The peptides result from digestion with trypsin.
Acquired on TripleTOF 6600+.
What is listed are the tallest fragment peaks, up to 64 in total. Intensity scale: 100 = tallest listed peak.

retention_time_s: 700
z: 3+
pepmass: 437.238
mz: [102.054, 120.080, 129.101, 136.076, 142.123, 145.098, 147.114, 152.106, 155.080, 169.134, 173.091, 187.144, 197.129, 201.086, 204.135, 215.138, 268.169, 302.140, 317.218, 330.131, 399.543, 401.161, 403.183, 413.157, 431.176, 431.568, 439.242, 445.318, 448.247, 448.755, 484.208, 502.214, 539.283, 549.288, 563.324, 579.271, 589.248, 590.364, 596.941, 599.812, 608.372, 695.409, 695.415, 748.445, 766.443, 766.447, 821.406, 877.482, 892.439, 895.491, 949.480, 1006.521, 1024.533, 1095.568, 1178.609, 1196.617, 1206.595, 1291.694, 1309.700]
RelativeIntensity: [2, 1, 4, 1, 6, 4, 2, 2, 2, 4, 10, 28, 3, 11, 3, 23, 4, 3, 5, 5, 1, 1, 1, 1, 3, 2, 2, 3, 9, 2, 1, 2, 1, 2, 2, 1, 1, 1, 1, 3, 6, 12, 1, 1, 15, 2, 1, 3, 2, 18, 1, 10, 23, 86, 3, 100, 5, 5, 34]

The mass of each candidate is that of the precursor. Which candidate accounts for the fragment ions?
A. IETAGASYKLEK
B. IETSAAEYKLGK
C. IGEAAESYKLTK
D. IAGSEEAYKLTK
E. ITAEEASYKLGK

E (ITAEEASYKLGK). Totals of matched b and y ions: 4 for A, 6 for B, 3 for C, 3 for D and 13 for E.

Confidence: confident
Labelled peaks: {"y1": 147.114, "y2": 204.135, "y3": 317.218, "y4": 445.318, "y5": 608.372, "y6": 695.409, "y7": 766.447, "y8": 895.491, "y8^2+": 448.247, "y9": 1024.533, "y10": 1095.568, "y11": 1196.617, "y11^3+": 399.543, "b2": 215.138, "y1-18": 129.101, "y7-18": 748.445, "y8-18": 877.482, "y8-18^2+": 439.242, "y9-18": 1006.521, "y10-18^2+": 539.283, "y11-18": 1178.609, "b2-18": 197.129, "b3-18": 268.169, "a2": 187.144, "precursor-17^3+": 431.568, "precursor": 1309.700, "TA-28 internal": 145.098, "TA-18 internal": 155.080, "TA internal": 173.091, "AE internal": 201.086, "AEE internal": 330.131, "TAEE internal": 431.176, "imm E": 102.054, "imm Y": 136.076}